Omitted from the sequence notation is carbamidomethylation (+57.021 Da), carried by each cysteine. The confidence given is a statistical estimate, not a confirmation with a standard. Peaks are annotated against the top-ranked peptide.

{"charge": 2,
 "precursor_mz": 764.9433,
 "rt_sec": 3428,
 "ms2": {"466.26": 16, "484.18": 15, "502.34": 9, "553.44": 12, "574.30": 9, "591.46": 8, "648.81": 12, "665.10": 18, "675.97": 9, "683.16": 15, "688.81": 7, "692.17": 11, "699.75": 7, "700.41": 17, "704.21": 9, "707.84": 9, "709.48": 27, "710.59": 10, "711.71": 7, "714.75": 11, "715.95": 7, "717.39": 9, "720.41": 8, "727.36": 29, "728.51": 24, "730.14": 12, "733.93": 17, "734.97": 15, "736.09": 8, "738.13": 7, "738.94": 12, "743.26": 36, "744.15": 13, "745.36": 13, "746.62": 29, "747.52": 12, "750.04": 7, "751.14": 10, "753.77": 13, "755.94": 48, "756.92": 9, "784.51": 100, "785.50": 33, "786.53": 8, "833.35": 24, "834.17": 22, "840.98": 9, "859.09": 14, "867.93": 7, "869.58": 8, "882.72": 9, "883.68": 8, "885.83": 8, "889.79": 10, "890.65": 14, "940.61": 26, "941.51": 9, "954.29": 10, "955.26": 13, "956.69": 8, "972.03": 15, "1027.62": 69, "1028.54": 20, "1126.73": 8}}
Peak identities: 574.30 -> y6; 784.51 -> y8 +PL; 940.61 -> y10 +GV; 1027.62 -> y11 +S; 1126.73 -> y12 +V; 665.10 -> y14^2+ +TT; 502.34 -> b5; 484.18 -> b5-18; 727.36 -> b8-18; 755.94 -> precursor-18^2+; 785.50 -> y8 isotope; 941.51 -> y10 isotope; 1028.54 -> y11 isotope
First choice: TVTTVSGVPLAGDALK (99%)
Formula: C67H117N17O23; Precursor error: +13.9 ppm; Intensity explained: 38%; Bonds covered: 6 of 15; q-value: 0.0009; Measured neutral mass: 1527.872 Da; Order not shown by the fragments: T1-V2, G7-V8, P9-L10, A11-K16

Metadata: Enzyme: trypsin. Precursors were fragmented using CID; instrument: Orbitrap Fusion. Fragment m/z values are accurate only to about 0.5.